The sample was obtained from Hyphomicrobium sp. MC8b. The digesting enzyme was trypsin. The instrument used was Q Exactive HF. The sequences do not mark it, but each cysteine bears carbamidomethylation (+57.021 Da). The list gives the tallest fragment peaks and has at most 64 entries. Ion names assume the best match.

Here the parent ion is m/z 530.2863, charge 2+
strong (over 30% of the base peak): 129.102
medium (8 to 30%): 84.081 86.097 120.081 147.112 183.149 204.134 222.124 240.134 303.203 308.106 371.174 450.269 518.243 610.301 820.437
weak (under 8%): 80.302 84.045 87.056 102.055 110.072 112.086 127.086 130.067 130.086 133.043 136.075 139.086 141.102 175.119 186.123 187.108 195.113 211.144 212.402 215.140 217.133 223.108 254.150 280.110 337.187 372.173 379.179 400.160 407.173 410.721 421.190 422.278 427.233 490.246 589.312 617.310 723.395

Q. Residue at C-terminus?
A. Residue: lysine (K).

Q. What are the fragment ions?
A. 147.112 y1 +K, 204.134 y2 +G, 303.203 y3 +V, 820.437 y7, 410.721 y7(2+), 240.134 b2 +[Gln->pyro-Glu]-QK, 337.187 b3 +P, 450.269 b4 +I, 610.301 b5 +C, 129.102 y1-H2O, 130.086 y1-NH3, 186.123 y2-H2O, 187.108 y2-NH3, 222.124 b2-H2O, 223.108 b2-NH3, 84.045 a1, 422.278 a4, 371.174 internal-PIC, 407.173 internal-CFV, 421.190 internal-ICF, 518.243 internal-PICF, 617.310 internal-PICFV, 84.081 immonium K-NH3, 86.097 immonium L/I, 120.081 immonium F, 133.043 immonium C(cam)

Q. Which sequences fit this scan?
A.
* [Gln->pyro-Glu]-QKPICFVGK	99%

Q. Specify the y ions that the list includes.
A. y1, y2, y3 and y7.

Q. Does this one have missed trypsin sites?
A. No missed cleavages.

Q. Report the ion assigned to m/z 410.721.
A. You are looking at y7(2+) at m/z 410.721, which corresponds to the last 7 residues (PICFVGK), charge 2+.

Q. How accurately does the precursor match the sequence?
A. Calculation gives m/z 530.2864, hence an error of -0.2 ppm.